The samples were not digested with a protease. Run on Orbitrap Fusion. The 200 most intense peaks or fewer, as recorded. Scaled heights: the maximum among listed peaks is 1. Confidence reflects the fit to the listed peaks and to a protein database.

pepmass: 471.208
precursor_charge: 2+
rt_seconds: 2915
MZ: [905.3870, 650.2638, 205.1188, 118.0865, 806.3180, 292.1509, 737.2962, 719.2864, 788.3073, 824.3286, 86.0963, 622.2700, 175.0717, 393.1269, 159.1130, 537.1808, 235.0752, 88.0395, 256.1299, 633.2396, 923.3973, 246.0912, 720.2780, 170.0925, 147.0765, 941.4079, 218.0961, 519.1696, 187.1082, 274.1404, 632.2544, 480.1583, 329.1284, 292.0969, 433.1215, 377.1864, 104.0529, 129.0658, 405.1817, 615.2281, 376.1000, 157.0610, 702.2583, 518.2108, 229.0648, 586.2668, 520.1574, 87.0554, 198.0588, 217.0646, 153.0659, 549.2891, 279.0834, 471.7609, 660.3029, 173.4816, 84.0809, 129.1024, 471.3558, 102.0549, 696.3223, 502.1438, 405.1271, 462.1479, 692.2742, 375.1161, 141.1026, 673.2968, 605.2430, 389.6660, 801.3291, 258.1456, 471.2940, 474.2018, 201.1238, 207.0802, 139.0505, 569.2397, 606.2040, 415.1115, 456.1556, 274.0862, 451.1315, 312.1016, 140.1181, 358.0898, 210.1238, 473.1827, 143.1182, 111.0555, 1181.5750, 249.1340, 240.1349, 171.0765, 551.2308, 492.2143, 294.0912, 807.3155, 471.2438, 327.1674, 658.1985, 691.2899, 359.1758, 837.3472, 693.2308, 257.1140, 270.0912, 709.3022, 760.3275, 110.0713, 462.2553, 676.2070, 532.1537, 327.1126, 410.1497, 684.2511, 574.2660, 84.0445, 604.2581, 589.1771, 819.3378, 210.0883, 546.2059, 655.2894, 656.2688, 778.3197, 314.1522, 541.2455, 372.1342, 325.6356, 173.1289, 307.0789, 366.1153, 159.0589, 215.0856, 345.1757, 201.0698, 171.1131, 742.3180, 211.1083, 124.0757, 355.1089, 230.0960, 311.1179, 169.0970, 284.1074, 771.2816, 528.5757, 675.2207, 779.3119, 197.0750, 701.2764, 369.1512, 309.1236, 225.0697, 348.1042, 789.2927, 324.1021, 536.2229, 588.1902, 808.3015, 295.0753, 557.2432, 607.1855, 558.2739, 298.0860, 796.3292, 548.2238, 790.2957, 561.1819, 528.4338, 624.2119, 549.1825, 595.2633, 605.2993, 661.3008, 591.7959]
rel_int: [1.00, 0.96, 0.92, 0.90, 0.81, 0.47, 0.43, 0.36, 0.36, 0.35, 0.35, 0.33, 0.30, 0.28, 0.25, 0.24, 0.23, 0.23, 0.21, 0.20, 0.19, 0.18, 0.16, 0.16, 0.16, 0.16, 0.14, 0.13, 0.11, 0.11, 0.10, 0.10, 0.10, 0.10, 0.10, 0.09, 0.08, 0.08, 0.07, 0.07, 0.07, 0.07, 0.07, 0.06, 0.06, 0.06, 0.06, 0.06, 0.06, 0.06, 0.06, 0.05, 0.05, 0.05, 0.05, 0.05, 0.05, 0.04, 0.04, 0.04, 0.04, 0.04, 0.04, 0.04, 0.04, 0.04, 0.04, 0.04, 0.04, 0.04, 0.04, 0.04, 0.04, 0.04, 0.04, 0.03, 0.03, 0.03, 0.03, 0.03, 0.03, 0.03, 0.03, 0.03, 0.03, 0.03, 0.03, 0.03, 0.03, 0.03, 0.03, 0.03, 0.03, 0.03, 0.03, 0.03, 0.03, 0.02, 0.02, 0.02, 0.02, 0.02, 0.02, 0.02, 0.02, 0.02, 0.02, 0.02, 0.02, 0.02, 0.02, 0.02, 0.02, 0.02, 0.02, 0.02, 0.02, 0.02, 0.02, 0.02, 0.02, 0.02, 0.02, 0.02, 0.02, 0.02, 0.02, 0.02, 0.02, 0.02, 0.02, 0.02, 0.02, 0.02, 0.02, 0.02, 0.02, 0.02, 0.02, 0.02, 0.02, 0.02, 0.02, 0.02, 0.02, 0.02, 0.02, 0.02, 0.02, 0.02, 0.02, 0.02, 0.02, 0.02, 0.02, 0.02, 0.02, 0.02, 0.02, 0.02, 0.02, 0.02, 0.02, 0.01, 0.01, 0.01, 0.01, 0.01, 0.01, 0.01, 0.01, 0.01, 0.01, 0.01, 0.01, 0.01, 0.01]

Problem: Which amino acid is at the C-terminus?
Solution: V = valine.

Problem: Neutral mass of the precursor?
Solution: Subtract 1.00728 from the m/z and multiply the result by 2: 940.401 Da.

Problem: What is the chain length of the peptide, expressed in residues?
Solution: It has 9 residues.

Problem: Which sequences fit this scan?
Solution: NMM(ox)SGISSV
Match confidence: 0.99

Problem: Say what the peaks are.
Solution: 86.10 (immonium L/I), 87.06 (a1), 104.05 (immonium M), 118.09 (y1), 143.12 (GI-28 internal), 147.08 (SS-28 internal), 157.06 (SS-18 internal), 171.11 (GI internal), 173.13 (IS-28 internal), 175.07 (SS internal), 187.11 (y2-18), 201.12 (IS internal), 205.12 (y2), 207.08 (M(ox)S-28 internal), 217.06 (M(ox)S-18 internal), 218.10 (a2), 229.06 (b2-17), 235.08 (M(ox)S internal), 240.13 (SGI-18 internal), 246.09 (b2), 258.15 (SGI internal), 274.09 (M(ox)SG-18 internal), 274.14 (y3-18), 279.08 (MM(ox) internal), 292.10 (M(ox)SG internal), 292.15 (y3), 329.13 (b3-64), 345.18 (SGIS internal), 348.10 (MM(ox)S-18 internal), 366.12 (MM(ox)S internal), 375.12 (b3-18), 376.10 (b3-17), 393.13 (b3), 405.18 (M(ox)SGI internal), 462.15 (b4-18), 462.26 (y5), 473.18 (b5-64), 480.16 (b4), 519.17 (b5-18), 520.16 (b5-17), 537.18 (b5), 549.29 (y6), 586.27 (b6-64), 622.27 (a6), 632.25 (b6-18), 633.24 (b6-17), 650.26 (b6), 673.30 (b7-64), 696.32 (y7), 709.30 (a7), 719.29 (b7-18), 737.30 (b7), 760.33 (b8-64), 796.33 (a8), 806.32 (b8-18), 807.32 (b8-18 M+1), 824.33 (b8), 941.41 (precursor)

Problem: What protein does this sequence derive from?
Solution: Casein kinase II subunit alpha (CSNK2A1, P68400), residues 350 to 358.